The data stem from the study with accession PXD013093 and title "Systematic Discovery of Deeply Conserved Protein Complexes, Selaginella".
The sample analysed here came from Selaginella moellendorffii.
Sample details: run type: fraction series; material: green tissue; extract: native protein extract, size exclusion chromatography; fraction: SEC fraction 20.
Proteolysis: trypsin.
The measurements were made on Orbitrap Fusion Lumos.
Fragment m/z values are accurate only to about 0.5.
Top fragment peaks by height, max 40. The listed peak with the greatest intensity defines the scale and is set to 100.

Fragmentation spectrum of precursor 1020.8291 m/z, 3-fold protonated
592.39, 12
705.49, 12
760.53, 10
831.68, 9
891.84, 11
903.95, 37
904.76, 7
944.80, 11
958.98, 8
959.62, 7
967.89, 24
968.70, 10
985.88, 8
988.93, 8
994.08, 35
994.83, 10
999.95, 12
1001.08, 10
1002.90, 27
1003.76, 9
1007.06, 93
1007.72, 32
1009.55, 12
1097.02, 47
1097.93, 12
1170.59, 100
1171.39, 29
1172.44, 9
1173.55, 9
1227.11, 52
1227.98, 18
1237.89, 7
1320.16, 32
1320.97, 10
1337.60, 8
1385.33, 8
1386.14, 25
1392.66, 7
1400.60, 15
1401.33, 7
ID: QYMWLFEEQPVM[+15.9949]EYLILAGDHLYR [0.90]
PTMs: oxidation on M12; Chemical formula: C143H206N32O39S2; Precursor error: +3.0 ppm; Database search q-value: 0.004; Protein match: Glucose-1-phosphate adenylyltransferase (SELMODRAFT_115472, D8SER8); Taxon: Selaginella moellendorffii; Precursor neutral mass: 3059.465 Da
Annotated peaks: {"592.39": "b4-NH3", "705.49": "b5-NH3", "760.53": "y6", "831.68": "y7", "903.95": "y15++", "944.80": "y8", "967.89": "y16++", "1002.90": "b15++", "1097.02": "y18++", "1227.11": "y20++", "1385.33": "y22++"}